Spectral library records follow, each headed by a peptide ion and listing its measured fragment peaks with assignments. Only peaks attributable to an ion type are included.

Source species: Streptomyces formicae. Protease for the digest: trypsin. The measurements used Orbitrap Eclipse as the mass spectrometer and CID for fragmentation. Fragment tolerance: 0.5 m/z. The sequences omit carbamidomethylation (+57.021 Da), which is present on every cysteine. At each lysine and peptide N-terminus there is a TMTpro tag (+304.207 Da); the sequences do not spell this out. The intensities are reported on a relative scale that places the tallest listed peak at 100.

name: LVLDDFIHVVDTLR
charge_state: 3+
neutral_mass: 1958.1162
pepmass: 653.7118
ms2:
  389.2: 44  # y3
  420.2: 79  # y7^2+
  504.2: 23  # y4
  517.4: 22  # b2
  550.3: 30  # y9^2+
  603.4: 91  # y5
  604.2: 28  # y5 M+1
  607.8: 50  # y10^2+
  629.4: 100  # b8^2+
  678.9: 46  # b9^2+
  702.4: 93  # y6
  703.4: 23  # y6 M+1
  745.5: 41  # b4
  785.9: 55  # b11^2+
  839.5: 89  # y7
  840.5: 37  # y7 M+1
  860.5: 68  # b5
  861.4: 14  # b5 M+1
  1007.5: 54  # b6
  1008.5: 18  # b6 M+1
  1120.6: 83  # b7
  1121.6: 34  # b7 M+1
Posterior probability: 0.99

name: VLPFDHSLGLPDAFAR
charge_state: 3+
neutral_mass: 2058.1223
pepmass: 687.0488
ms2:
  464.3: 46  # y4
  465.3: 18  # y4 M+1
  507.3: 37  # b6^2+
  517.3: 21  # b2
  550.7: 92  # b7^2+
  592.8: 26  # y11^2+
  598.3: 46  # b8-H2O^2+
  607.4: 25  # b8^2+
  635.8: 78  # b9^2+
  676.3: 100  # y6
  677.3: 51  # y6 M+1
  789.4: 27  # y7
  846.4: 77  # y8
  876.5: 52  # b5
  959.6: 39  # y9
  1046.5: 36  # y10
Posterior probability: 0.99

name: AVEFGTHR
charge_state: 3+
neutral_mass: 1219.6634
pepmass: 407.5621
ms2:
  120.1: 14  # imm. F
  175.1: 5  # y1
  235.6: 8  # y4^2+
  300.2: 18  # y5-H2O^2+
  302.7: 9  # b3^2+
  309.1: 72  # y5^2+
  312.1: 9  # y2
  373.7: 10  # y6^2+
  376.3: 38  # b4^2+ or b1
  401.6: 44  # prec-H2O^3+
  413.3: 13  # y3
  452.2: 7  # y4-H2O
  470.3: 73  # y4
  471.3: 13  # y4 M+1
  475.3: 62  # b2
  476.2: 8  # b2 M+1
  523.8: 10  # b7^2+
  599.3: 8  # y5-H2O
  604.3: 100  # b3
  605.3: 21  # b3 M+1
  617.3: 33  # y5
  618.2: 9  # y5 M+1
  746.4: 6  # y6
  751.4: 5  # b4
Posterior probability: 0.99

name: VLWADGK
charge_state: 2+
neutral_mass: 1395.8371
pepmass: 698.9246
ms2:
  376.3: 13  # a1
  404.3: 41  # b1
  451.3: 7  # y1
  508.3: 100  # y2
  509.2: 6  # y2 M+1
  517.3: 45  # b2
  623.3: 19  # y3
  675.4: 7  # a3
  690.0: 22  # prec-H2O^2+
  703.3: 6  # b3
  774.4: 15  # b4
  880.5: 40  # y5
  881.4: 6  # y5 M+1
  889.5: 74  # b5
  890.5: 15  # b5 M+1
  993.6: 56  # y6
  994.6: 10  # y6 M+1
Posterior probability: 0.99